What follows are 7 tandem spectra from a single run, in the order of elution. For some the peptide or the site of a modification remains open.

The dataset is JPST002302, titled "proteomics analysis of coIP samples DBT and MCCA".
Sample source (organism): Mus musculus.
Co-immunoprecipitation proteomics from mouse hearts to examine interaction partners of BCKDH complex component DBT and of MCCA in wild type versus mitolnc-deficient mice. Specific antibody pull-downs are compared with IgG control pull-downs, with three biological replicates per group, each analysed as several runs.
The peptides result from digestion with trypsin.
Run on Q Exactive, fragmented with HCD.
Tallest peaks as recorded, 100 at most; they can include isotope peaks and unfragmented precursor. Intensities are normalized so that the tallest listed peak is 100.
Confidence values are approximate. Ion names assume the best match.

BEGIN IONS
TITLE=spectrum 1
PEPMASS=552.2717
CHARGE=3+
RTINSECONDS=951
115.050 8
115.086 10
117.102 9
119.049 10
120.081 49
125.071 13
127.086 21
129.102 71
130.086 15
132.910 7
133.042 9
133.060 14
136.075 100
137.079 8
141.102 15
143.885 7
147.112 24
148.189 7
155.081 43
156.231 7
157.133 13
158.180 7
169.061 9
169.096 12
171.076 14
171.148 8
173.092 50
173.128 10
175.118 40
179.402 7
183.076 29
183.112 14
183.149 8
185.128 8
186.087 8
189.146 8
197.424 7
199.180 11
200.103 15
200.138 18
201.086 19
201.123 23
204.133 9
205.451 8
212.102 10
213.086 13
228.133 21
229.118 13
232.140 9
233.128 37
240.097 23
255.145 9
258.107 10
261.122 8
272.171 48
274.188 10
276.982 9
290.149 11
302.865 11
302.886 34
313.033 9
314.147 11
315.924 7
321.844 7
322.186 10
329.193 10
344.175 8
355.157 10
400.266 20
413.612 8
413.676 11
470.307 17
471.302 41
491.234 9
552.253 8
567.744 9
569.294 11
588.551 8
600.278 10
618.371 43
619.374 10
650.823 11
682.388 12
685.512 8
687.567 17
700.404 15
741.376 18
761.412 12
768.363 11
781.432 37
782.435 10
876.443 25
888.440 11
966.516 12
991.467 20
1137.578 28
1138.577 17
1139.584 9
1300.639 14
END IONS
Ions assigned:
mz,ion
175.118,y1
272.171,y2
400.266,y3
471.302,y4
618.371,y5
781.432,y6
966.516,y8
1137.578,y11
569.294,y11^2+
1300.639,y12
650.823,y12^2+
201.086,b2
258.107,b3
355.157,b4
255.145,y2-NH3
183.076,b2-H2O
240.097,b3-H2O
173.092,a2
120.081,Imm-F
136.075,Imm-Y
137.079,Imm-Y isotope
619.374,y5 isotope
782.435,y6 isotope
1138.577,y11 isotope
1139.584,y11 2nd isotope
Possible peptides:
  [Delta:H(2)C(2)]-SSGPYGGGGQYFAKPR: probable

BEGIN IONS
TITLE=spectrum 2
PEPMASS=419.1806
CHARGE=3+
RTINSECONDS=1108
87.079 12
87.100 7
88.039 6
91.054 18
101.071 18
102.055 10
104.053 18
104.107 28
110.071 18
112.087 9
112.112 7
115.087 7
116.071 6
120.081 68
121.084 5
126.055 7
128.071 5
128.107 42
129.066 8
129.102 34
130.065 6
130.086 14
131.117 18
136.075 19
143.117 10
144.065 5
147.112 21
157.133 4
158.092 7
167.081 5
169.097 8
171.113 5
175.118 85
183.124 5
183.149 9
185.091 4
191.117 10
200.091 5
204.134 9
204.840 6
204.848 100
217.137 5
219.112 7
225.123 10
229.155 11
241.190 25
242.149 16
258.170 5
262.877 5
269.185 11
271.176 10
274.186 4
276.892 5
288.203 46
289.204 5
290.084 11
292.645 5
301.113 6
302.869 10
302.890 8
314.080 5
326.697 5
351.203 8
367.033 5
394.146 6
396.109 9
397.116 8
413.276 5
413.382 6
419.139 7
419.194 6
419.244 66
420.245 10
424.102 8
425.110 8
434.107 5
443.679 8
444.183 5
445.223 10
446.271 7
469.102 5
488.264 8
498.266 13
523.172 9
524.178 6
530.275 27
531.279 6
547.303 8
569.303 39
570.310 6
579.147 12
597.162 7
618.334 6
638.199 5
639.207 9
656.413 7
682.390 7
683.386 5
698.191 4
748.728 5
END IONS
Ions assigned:
mz,ion
175.118,y1
288.203,y2
547.303,y4
618.334,y5
242.149,b2
424.102,b3
523.172,b4
638.199,b5
158.092,y1-NH3
271.176,y2-NH3
530.275,y4-NH3
225.123,b2-NH3
396.109,a3
88.039,Imm-D
101.071,Imm-Q
104.053,Imm-M
112.087,Imm-R-NH3
289.204,y2 isotope
524.178,b4 isotope
531.279,y4-NH3 isotope
Possible peptides:
  IQEVDAQMLR and an iron(III) ion in place of three protons (+52.911 Da), position not fixed by the fragments: probable

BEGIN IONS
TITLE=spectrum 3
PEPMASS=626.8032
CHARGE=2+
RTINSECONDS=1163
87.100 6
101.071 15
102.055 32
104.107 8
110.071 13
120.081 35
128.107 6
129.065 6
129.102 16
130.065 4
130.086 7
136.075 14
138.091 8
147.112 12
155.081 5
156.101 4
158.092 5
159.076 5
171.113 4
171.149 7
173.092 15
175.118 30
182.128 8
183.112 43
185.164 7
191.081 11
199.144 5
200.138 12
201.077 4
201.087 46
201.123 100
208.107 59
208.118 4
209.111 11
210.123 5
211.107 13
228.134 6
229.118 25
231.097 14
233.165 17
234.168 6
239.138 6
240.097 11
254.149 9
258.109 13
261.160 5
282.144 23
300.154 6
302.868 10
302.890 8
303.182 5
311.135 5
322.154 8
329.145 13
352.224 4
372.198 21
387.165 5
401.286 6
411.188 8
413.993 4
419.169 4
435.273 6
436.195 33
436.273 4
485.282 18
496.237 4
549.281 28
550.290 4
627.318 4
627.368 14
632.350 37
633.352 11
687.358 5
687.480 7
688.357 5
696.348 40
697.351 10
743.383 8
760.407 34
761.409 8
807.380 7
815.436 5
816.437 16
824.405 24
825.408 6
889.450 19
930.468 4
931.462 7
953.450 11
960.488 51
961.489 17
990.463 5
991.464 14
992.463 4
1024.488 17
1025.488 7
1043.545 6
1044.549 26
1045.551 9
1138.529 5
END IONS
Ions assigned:
mz,ion
175.118,y1
322.154,y2
436.195,y3
549.281,y4
696.348,y5
824.405,y6
953.450,y7
1024.488,y8
229.118,b2
300.154,b3
158.092,y1-NH3
372.198,y3-CH4SO
419.169,y3-NH3
485.282,y4-CH4SO
632.350,y5-CH4SO
760.407,y6-CH4SO
807.380,y6-NH3
889.450,y7-CH4SO
960.488,y8-CH4SO
211.107,b2-H2O
282.144,b3-H2O
411.188,b4-H2O
102.055,a1
201.123,a2
311.135,internal AEQ-H2O
329.145,internal AEQ
101.071,Imm-Q
120.081,Imm-F
633.352,y5-CH4SO isotope
697.351,y5 isotope
761.409,y6-CH4SO isotope
825.408,y6 isotope
961.489,y8-CH4SO isotope
1025.488,y8 isotope
Possible peptides:
  Q[Deamidated]VAEQFLNM[Oxidation]R: confident

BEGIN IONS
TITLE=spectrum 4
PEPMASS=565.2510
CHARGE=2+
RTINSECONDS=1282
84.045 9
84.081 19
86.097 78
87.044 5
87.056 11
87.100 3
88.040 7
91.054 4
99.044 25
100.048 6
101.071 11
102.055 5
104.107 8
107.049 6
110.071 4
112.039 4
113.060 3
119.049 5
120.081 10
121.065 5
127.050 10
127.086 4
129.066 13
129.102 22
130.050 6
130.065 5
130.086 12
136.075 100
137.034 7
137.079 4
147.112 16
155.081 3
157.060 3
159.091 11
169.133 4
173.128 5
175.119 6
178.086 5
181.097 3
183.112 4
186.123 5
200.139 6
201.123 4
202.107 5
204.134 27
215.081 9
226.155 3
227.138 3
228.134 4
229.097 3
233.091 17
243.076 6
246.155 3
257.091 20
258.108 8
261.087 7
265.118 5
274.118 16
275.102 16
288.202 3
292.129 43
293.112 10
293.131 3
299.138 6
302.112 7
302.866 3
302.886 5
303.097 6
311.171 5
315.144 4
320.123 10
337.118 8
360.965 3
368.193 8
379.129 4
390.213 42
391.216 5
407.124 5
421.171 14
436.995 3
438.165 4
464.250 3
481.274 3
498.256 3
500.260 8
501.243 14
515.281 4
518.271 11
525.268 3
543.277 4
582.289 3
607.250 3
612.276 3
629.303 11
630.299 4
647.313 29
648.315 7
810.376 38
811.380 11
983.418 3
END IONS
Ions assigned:
mz,ion
147.112,y1
204.134,y2
390.213,y3
518.271,y4
647.313,y5
810.376,y6
157.060,b1
320.123,b2
129.102,y1-H2O
130.086,y1-NH3
186.123,y2-H2O
500.260,y4-H2O
501.243,y4-NH3
629.303,y5-H2O
302.112,b2-H2O
303.097,b2-NH3
129.066,a1
292.129,a2
258.108,internal EQ
265.118,internal YE-CO
275.102,internal YE-H2O
293.112,internal YE
315.144,internal QW
421.171,internal YEQ
607.250,internal YEQW
84.045,Imm-E-H2O
84.081,Imm-K-NH3
87.056,Imm-N
101.071,Imm-Q
102.055,Imm-E
136.075,Imm-Y
159.091,Imm-W
137.079,Imm-Y isotope
293.131,a2 isotope
391.216,y3 isotope
648.315,y5 isotope
811.380,y6 isotope
Possible peptides:
  [Acetyl]-NYYEQWGK: probable

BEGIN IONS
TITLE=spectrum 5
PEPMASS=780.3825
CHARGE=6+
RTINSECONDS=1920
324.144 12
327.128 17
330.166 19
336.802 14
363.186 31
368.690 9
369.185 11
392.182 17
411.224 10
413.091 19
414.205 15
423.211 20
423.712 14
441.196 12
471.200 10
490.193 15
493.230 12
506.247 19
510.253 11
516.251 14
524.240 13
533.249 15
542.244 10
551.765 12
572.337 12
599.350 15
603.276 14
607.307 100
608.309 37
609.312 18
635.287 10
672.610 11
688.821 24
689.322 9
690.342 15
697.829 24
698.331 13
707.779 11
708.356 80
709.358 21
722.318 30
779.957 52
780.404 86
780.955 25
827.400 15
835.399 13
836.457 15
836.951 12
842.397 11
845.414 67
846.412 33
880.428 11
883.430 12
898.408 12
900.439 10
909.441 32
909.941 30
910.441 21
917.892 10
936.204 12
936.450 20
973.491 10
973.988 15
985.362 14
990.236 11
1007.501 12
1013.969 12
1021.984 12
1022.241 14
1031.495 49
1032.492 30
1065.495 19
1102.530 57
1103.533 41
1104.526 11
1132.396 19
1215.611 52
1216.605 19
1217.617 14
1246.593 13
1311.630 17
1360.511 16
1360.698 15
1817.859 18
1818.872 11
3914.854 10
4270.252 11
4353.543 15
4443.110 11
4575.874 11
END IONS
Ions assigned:
mz,ion
363.186,y3
510.253,y4
607.307,y5
708.356,y6
845.414,y7
423.211,y7^2+
1031.495,y8
516.251,y8^2+
1102.530,y9
551.765,y9^2+
1215.611,y10
909.441,y15^2+
973.491,y16^2+
392.182,b3
493.230,b4
690.342,y6-H2O
827.400,y7-H2O
414.205,y7-H2O^2+
900.439,y15-H2O^2+
324.144,internal WH
327.128,internal PDN
330.166,internal VET
369.185,internal RPD
490.193,internal PDNY
506.247,internal HRPD
603.276,internal PDNYL
423.712,y7^2+ isotope
608.309,y5 isotope
609.312,y5 2nd isotope
709.358,y6 isotope
846.412,y7 isotope
909.941,y15^2+ isotope
910.441,y15^2+ 2nd isotope
973.988,y16^2+ isotope
1032.492,y8 isotope
1103.533,y9 isotope
1216.605,y10 isotope
1217.617,y10 2nd isotope
Possible peptides:
  YVETVETLSEHRPDPSTIEGC[Carbamidomethyl]SQLKPDNYLLAWHTPFSEK with an M+3 precursor: likely
  YVETVETLSEHRPDPSTIEGC[Carbamidomethyl]SQ[Deamidated]LKPDNYLLAWHTPFSEK with an M+2 precursor: unlikely
Either deamidation, or the instrument picked a heavier isotope.

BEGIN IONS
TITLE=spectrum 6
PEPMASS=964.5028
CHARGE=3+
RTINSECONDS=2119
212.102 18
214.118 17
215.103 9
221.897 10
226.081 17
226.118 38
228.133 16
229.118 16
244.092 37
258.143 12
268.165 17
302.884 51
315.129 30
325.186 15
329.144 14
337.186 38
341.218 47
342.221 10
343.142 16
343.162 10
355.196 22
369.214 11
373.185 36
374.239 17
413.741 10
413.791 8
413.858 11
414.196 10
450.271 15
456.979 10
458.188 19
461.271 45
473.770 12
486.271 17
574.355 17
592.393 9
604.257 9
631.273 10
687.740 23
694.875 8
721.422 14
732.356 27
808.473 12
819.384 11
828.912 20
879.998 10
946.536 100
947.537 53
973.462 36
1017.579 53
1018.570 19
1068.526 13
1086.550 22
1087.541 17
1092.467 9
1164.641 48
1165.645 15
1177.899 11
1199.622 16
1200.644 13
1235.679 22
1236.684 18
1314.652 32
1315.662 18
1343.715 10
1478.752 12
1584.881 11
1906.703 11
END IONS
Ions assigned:
mz,ion
374.239,y3
461.271,y4
574.355,y5
721.422,y6
946.536,y8
473.770,y8^2+
1017.579,y9
1164.641,y10
1235.679,y11
1478.752,y13
268.165,b3
355.196,b4
973.462,b9
1086.550,b10
1199.622,b11
1314.652,b12
828.912,b15^2+
258.143,y2-NH3
337.186,b4-H2O
450.271,b5-H2O
1068.526,b10-H2O
214.118,internal VN
215.103,internal DV
226.081,internal NE-H2O
226.118,internal PQ
228.133,internal VQ
229.118,internal DL
244.092,internal NE
315.129,internal NEA
329.144,internal DVN
343.162,internal VNE
373.185,internal PQF
414.196,internal VNEA
458.188,internal DVNE
486.271,internal PQFL
947.537,y8 isotope
1165.645,y10 isotope
1236.684,y11 isotope
1315.662,b12 isotope
Possible peptides:
  [Delta:H(2)C(2)]-AGLSLKDM[Oxidation]DLIDVNEAFAPQFLSVQK: likely

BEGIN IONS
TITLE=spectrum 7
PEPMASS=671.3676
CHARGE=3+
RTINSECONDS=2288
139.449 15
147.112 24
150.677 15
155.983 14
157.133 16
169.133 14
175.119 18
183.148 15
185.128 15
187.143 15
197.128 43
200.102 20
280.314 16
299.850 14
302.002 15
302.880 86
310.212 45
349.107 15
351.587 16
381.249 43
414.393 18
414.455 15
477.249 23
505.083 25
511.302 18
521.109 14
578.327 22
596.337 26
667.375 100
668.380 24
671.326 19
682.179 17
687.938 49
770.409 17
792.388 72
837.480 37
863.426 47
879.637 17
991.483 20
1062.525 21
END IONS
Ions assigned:
mz,ion
147.112,y1
477.249,y4
792.388,y7
863.426,y8
991.483,y9
1062.525,y10
197.128,b2
310.212,b3
381.249,b4
596.337,b6
667.375,b7
837.480,b9
578.327,b6-H2O
169.133,a2
157.133,internal IA-CO
185.128,internal IA
200.102,internal QA
668.380,b7 isotope
Possible peptides:
  [Delta:H(2)C(2)]-IGIASQALGIAQASLDC[Carbamidomethyl]AVK: probable